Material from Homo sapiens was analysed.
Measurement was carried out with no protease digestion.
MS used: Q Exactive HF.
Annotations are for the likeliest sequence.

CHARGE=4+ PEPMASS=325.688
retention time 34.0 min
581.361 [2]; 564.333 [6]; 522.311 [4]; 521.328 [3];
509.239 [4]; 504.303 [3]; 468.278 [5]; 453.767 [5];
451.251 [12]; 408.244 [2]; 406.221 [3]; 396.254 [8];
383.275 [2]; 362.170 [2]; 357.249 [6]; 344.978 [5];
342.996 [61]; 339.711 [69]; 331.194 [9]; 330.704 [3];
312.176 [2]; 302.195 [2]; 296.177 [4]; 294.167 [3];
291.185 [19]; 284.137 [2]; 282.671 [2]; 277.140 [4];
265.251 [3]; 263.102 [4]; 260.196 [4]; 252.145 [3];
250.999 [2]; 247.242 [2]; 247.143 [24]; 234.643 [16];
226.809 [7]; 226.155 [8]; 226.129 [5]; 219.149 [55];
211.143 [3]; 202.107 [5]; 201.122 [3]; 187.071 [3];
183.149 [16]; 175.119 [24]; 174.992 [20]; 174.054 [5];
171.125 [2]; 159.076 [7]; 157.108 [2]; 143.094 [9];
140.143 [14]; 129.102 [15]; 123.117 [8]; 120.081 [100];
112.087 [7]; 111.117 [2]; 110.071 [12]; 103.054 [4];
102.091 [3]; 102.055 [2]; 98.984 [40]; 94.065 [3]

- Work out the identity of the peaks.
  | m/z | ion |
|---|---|
| 120.081 | immonium F |
| 339.711 | y5++ |
| 219.149 | a2+ |
| 247.143 | b2+ |
| 175.119 | y1+ |
| 291.185 | y4++ |
| 234.643 | y3++ |
| 183.149 | internal LP-CO |
| 110.071 | immonium H |
| 451.251 | y3-NH3+ |
| 331.194 | y5-NH3++ |
| 396.254 | y6++ |
| 112.087 | immonium R-NH3 |
| 226.809 | y5+++ |
| 564.333 | y4-NH3+ |
| 226.129 | y3-NH3++ |
| 453.767 | y7++ |
| 468.278 | y3+ |
| 263.102 | internal FD |
| 509.239 | b4+ |
| 504.303 | internal PIHR |
| 211.143 | internal LP |
| 294.167 | internal HR |
| 157.108 | y1-H2O+ |
| 362.170 | internal VFD |
| 282.671 | y4-NH3++ |
| 581.361 | y4+ |

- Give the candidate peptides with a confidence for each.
  FVFDLPIHRR
How sure: 99%

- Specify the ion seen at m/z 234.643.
  m/z 234.643: y3++, the last 3 residues (HRR), charge 2+.

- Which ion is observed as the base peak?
  The m/z 120.081 peak is immonium F, meaning the immonium ion of phenylalanine.

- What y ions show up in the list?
  y1, y3, y4, y5, y6 and y7.